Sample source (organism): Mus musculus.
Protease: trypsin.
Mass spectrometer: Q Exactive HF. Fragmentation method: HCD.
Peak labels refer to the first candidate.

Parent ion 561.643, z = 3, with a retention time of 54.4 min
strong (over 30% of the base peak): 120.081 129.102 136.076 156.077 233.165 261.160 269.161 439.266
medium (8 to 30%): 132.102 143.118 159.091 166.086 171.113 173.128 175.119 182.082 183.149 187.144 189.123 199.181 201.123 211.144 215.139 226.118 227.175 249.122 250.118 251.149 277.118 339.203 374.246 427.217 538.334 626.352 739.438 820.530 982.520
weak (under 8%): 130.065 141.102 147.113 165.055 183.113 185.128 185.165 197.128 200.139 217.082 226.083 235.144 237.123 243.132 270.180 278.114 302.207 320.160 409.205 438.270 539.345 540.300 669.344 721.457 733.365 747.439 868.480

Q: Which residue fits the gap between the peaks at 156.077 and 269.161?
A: The residue matching the gap of 113.084 is leucine or isoleucine (L/I), residue mass 113.084.

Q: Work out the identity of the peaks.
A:
156.077 y1
269.161 y2
439.266 y4
538.334 y5
200.139 b2
626.352 b6
739.438 b7
868.480 b8
982.520 b9
251.149 y2-18
183.113 b2-17
197.128 b4-17^2+
270.180 VGI internal
320.160 YVG internal
427.217 PLSE internal
540.300 PLSEL internal
669.344 PLSELE internal
136.076 Y immonium

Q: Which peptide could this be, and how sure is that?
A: KAPLSELENYVGIIH - 0.99

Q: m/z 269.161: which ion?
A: It is y2 at m/z 269.161: the last 2 residues (IH), charge 1+.

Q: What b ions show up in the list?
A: b2, b6, b7, b8 and b9.

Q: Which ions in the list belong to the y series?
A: y1, y2, y4 and y5.